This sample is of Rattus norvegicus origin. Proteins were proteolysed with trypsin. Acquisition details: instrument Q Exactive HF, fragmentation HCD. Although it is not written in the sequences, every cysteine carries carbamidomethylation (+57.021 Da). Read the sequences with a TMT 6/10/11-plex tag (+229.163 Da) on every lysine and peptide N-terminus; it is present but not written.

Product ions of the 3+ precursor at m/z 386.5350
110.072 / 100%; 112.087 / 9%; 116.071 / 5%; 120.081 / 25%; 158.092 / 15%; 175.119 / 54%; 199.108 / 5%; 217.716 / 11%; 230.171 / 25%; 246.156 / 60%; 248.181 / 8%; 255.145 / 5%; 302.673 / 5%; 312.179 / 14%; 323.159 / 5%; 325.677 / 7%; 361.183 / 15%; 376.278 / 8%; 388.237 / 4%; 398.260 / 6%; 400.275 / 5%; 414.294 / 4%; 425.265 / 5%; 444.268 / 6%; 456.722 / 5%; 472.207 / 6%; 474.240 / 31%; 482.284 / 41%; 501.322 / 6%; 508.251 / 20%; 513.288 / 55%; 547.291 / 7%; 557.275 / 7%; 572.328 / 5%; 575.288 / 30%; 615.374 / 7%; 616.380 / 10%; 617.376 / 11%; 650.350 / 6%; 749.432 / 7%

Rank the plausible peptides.
PADHFDAR
Confidence in the match: 0.99
Other possibilities: nothing close

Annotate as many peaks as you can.
imm. H 110.072, y2+ 246.156, b3+ 513.288, y1+ 175.119, imm. F 120.081, tag ion 230.171, y4+ 508.251, y1-NH3+ 158.092, y3+ 361.183, imm. R-NH3 112.087, b4++ 325.677, b2+ 398.260, b4+ 650.350, y5++ 323.159, b6++ 456.722

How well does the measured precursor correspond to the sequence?
Using the theoretical m/z of 386.5349, one obtains an error of +0.3 ppm.